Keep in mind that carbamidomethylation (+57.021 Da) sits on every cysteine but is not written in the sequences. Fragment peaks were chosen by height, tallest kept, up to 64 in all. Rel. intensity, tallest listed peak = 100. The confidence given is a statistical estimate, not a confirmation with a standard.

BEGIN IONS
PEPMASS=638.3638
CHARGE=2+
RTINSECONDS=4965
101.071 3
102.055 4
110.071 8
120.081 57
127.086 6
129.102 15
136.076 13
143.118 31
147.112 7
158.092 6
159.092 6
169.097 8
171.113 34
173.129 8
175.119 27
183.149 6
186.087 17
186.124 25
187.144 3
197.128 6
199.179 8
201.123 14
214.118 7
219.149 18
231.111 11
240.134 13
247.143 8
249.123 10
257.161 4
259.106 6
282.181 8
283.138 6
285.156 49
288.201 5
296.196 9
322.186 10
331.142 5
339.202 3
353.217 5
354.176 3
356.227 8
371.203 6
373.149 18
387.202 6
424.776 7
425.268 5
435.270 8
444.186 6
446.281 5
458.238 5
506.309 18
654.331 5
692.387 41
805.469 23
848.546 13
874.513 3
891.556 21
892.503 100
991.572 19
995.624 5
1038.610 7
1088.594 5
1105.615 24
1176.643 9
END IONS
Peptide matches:
#1 VANVSLWALFR	confident
Calculated monoisotopic mass: 1274.7135 Da | Precursor mass error: -0.4 ppm | Intensity explained: 64% | Backbone bonds with an ion: 10 of 10 | Protein's organism: Dreissena polymorpha | Neutral mass: 1274.713 Da | Stretches of unproven order: none
Peak annotations:
120.081: immonium F
143.118: a(2)
158.092: y(1)-NH3
159.092: immonium W
171.113: b(2)
173.129: int SL-CO
175.119: y(1)
186.087: int AN
186.124: int NV-CO
201.123: int SL
214.118: int NV
257.161: a(3)
285.156: b(3)
322.186: y(2)
387.202: int SLW
435.270: y(3)
458.238: int SLWA
506.309: y(4)
692.387: y(5)
805.469: y(6)
892.503: y(7)
991.572: y(8)
1088.594: y(9)-NH3
1105.615: y(9)
1176.643: y(10)

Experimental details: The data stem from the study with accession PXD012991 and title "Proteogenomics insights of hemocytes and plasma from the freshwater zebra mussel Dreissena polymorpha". Organism: Dreissena polymorpha. Proteolytic enzyme: trypsin. Data acquired on Q Exactive.